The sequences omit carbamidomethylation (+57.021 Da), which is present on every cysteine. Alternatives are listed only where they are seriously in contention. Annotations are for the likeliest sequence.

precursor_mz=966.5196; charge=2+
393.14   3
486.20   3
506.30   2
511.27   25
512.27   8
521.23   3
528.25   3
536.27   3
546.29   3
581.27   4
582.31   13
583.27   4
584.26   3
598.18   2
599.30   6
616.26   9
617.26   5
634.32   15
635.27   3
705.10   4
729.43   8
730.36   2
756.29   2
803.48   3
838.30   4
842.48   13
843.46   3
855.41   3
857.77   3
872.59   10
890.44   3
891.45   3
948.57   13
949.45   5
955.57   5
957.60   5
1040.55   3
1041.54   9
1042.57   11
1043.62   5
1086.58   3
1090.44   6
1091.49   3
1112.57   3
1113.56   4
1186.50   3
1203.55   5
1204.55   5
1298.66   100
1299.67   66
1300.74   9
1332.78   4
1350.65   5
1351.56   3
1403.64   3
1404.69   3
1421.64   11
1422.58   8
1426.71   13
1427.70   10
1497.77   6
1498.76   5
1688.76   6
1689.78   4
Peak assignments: 511.27 (y5); 582.31 (y6 +A); 729.43 (y7 +F); 842.48 (y8 +L); 955.57 (y9 +I); 1086.58 (y10 +M); 1298.66 (y12 +PD); 1426.71 (y13 +Q); 1497.77 (y14 +A); 506.30 (b5); 634.32 (b6 +Q); 1090.44 (b10); 1203.55 (b11 +L); 1350.65 (b12 +F); 1421.64 (b13 +A); 1688.76 (b16 +PGL); 616.26 (b6-H2O); 1186.50 (b11-NH3); 1403.64 (b13-H2O); 957.60 (precursor-H2O++); 512.27 (y5 13C); 583.27 (y6 13C); 635.27 (b6 13C); 730.36 (y7 13C); 843.46 (y8 13C); 1091.49 (b10 13C); 1204.55 (b11 13C); 1299.67 (y12 13C); 1351.56 (b12 13C); 1422.58 (b13 13C); 1427.70 (y13 13C); 1498.76 (y14 13C); 1689.78 (b16 13C)
Sequence: ISSFAQPDMILFAPGLPK
Reliability: 99%
Modifications: none
Monoisotopic mass: 1931.0227 Da
Mass error: +1.0 ppm
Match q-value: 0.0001

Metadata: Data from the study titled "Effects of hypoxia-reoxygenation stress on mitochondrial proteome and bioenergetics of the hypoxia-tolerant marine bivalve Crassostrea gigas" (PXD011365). The biological source of the sample is Magallana gigas. Recorded for this sample: material: gill mitochondria; extract: phosphoprotein-enriched mitochondrial proteins. The proteins were cleaved with trypsin. Spectra were acquired by CID fragmentation. Expect fragment mass errors of up to 0.5 m/z.